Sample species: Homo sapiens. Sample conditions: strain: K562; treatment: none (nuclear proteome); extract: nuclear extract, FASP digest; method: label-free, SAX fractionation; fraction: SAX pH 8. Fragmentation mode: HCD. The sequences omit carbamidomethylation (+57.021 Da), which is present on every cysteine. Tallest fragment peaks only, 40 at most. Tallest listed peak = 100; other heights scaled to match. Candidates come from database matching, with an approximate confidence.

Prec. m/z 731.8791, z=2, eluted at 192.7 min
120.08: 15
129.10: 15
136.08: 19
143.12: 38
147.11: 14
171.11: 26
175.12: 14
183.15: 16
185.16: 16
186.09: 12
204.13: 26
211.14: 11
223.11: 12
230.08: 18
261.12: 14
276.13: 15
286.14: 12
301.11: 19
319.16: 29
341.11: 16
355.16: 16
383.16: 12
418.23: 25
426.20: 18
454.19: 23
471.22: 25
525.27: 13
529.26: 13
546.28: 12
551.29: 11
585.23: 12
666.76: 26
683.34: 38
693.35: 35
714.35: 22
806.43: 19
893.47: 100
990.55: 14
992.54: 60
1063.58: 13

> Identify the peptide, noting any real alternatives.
{"GLDNAVSLFQVDGK": "very strong"}

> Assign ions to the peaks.
120.08 = imm F | 129.10 = y(1)-H2O | 143.12 = a(2) | 147.11 = y(1) | 171.11 = b(2) | 186.09 = int(NA) | 204.13 = y(2) | 230.08 = int(DN) | 276.13 = int(FQ) | 286.14 = b(3) | 301.11 = int(DNA) | 319.16 = y(3) | 383.16 = b(4)-NH3 | 418.23 = y(4) | 454.19 = b(5)-NH3 | 471.22 = b(5) | 529.26 = y(5)-NH3 | 546.28 = y(5) | 693.35 = y(6) | 806.43 = y(7) | 893.47 = y(8) | 992.54 = y(9) | 1063.58 = y(10)

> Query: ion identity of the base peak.
mz=893.47; ion=y(8); description=the last 8 residues (SLFQVDGK), charge 1+

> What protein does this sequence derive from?
U3 small nucleolar RNA-associated protein 18 homolog (UTP18, Q9Y5J1), residues 270 to 283.

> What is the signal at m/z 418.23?
At m/z 418.23 the ion is y(4), which denotes the last 4 residues (VDGK), charge 1+.